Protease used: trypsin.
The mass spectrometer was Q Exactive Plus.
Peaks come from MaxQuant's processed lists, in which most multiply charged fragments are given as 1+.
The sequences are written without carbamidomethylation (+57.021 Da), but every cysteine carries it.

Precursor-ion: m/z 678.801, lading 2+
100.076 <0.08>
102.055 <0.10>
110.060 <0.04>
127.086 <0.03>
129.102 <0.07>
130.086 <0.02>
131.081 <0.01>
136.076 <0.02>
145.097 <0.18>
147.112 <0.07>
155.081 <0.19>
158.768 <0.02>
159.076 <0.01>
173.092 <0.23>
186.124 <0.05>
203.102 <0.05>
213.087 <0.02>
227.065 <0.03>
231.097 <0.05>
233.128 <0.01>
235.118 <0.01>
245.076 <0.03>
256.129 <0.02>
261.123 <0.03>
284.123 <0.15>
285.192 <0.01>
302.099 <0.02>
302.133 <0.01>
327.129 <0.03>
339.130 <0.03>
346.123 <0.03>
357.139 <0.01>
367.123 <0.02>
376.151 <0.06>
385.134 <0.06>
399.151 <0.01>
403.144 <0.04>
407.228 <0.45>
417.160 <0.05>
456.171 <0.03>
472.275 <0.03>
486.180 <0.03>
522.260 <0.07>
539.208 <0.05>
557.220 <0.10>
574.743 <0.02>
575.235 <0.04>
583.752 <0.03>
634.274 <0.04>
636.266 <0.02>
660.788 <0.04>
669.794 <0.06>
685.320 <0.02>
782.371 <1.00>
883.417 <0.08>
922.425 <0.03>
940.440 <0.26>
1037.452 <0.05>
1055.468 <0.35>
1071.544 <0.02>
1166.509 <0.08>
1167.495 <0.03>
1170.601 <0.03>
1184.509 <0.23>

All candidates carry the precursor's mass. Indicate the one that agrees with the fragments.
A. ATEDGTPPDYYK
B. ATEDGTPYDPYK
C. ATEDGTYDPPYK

(B)
b and y ions matched: 11 for A, 13 for B and 11 for C.

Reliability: confident
Explained peaks: imm(E) (102.055), y1-18 (129.102), y1-17 (130.086), int. GT-28 (131.081), imm(Y) (136.076), a2 (145.097), y1 (147.112), b2-18 (155.081), int. GT (159.076), b2 (173.092), int. TE-28 (203.102), int. DP (213.087), int. ED-18 (227.065), int. TE (231.097), int. PY-28 (233.128), int. ED (245.076), int. GTP (256.129), int. PY (261.123), b3-18 (284.123), int. EDG (302.099), b3 (302.133), int. TED (346.123), int. PYD (376.151), b4-18 (399.151), int. TEDG (403.144), y3 (407.228), b4 (417.160), b5-18 (456.171), y4 (522.260), b6-18 (557.220), b6 (575.235), y10-18^2+ (583.752), y11-18^2+ (634.274), int. PYDPY (636.266), p-18^2+ (669.794), y5 (685.320), y6 (782.371), y7 (883.417), y8-18 (922.425), y8 (940.440), y9-18 (1037.452), y9 (1055.468), y10-18 (1166.509), y10 (1184.509)